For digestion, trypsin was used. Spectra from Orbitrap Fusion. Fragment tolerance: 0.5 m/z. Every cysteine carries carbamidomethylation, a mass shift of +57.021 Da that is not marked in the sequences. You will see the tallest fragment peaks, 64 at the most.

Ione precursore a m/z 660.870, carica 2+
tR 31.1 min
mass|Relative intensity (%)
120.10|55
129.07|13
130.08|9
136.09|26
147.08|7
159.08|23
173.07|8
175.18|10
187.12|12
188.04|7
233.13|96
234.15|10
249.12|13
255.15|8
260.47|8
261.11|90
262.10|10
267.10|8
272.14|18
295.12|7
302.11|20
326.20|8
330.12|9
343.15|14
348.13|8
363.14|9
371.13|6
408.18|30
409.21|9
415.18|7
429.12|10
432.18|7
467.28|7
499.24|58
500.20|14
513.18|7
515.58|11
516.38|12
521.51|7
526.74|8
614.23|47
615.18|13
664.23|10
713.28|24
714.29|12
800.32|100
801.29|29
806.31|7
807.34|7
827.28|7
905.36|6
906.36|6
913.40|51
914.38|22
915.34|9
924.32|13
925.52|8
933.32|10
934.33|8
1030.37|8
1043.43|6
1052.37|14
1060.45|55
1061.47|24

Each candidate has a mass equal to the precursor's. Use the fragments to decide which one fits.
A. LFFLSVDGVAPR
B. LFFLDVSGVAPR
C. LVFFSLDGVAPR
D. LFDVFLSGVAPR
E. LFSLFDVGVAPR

Chosen: A (LFFLSVDGVAPR).

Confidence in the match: firm, 99%
Fragment annotation: 120.10: imm. F, 175.18: y1, 233.13: a2, 255.15: y2-NH3, 261.11: b2, 272.14: y2, 326.20: y3-NH3, 343.15: y3, 348.13: y7-H2O^2, 408.18: b3, 409.21: b3+i, 499.24: y5, 500.20: y5+i, 614.23: y6, 615.18: y6+i, 713.28: y7, 714.29: y7+i, 800.32: y8, 801.29: y8+i, 913.40: y9, 914.38: y9+i, 1043.43: y10-NH3, 1060.45: y10, 1061.47: y10+i